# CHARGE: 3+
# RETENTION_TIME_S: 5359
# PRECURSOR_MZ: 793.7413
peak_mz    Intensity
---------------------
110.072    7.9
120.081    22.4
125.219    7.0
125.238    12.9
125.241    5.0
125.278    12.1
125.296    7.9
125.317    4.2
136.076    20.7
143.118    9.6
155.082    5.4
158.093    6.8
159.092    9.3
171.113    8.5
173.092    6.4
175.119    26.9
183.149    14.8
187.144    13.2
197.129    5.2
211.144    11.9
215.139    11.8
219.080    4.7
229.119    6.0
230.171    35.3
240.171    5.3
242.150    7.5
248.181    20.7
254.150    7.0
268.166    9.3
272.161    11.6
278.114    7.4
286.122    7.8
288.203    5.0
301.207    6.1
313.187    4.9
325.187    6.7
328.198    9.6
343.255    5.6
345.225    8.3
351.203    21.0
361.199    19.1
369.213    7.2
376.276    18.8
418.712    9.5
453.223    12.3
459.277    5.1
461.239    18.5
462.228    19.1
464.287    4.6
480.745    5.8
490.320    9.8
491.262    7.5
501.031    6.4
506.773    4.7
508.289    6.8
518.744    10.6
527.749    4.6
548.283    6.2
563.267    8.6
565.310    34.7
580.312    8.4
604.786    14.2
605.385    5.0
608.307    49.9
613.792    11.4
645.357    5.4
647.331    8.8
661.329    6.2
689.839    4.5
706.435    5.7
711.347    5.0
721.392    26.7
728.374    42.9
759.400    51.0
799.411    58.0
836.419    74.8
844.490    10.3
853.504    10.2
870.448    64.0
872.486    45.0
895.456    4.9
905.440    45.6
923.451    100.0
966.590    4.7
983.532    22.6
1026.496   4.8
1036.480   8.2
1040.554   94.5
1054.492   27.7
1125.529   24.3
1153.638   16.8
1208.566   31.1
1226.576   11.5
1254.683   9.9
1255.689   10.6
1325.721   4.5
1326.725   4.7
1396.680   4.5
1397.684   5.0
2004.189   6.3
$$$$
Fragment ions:
m/z 175.12: y1
m/z 288.20: y2
m/z 345.23: y3
m/z 508.29: y4
m/z 565.31: y5
m/z 728.37: y6
m/z 799.41: y7
m/z 870.45: y8
m/z 983.53: y9
m/z 1040.55: y10
m/z 1153.64: y11
m/z 1254.68: y12
m/z 1325.72: y13
m/z 301.21: b1
m/z 461.24: b2
m/z 608.31: b3
m/z 721.39: b4
m/z 836.42: b5
m/z 923.45: b6
m/z 1054.49: b7
m/z 1125.53: b8
m/z 1226.58: b9
m/z 1396.68: b11
m/z 158.09: y1-NH3
m/z 328.20: y3-NH3
m/z 491.26: y4-NH3
m/z 548.28: y5-NH3
m/z 711.35: y6-NH3
m/z 905.44: b6-H2O
m/z 1036.48: b7-H2O
m/z 1208.57: b9-H2O
m/z 580.31: a3
m/z 895.46: a6
m/z 1026.50: a7
m/z 143.12: int LG-CO
m/z 155.08: int AT-H2O
m/z 171.11: int LG
m/z 173.09: int AT
m/z 187.14: int TL-CO
m/z 197.13: int TL-H2O
m/z 215.14: int TL
m/z 219.08: int SM
m/z 229.12: int LD
m/z 242.15: int GLA
m/z 254.15: int TLG-H2O
m/z 272.16: int TLG
m/z 278.11: int GYG
m/z 313.19: int GLAA
m/z 120.08: immonium F
m/z 136.08: immonium Y
m/z 230.17: tag ion
m/z 1255.69: y12+i
m/z 1326.73: y13+i
m/z 1397.68: b11+i
Candidate: [TMT6plex]-AC[Carbamidomethyl]FLDSMATLGLAAYGYGIR
Probability correct: 99%
Modified residues: a TMT 6/10/11-plex tag on the N-terminus and carbamidomethylation on C2 | Chemical formula: C104[13C]4H168N25[15N]O30S2 | Monoisotopic mass: 2378.1966 Da | Share of listed intensity explained: 68% | Measured neutral mass: 2378.202 Da | Specificity: one end was not made by the enzyme | Order not shown by the fragments: none

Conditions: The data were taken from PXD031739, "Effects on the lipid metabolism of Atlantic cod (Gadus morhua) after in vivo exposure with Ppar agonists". Sample source (organism): Gadus morhua. Liver lysed in urea, trypsin digested, TMT 10-plex labelled, high-pH reversed-phase fractionated into 8 fractions, 2-hour nano-LC gradient, Q Exactive HF. Experimental condition: material: liver. Peptides were generated by digestion with trypsin. Peptide fragmentation: HCD.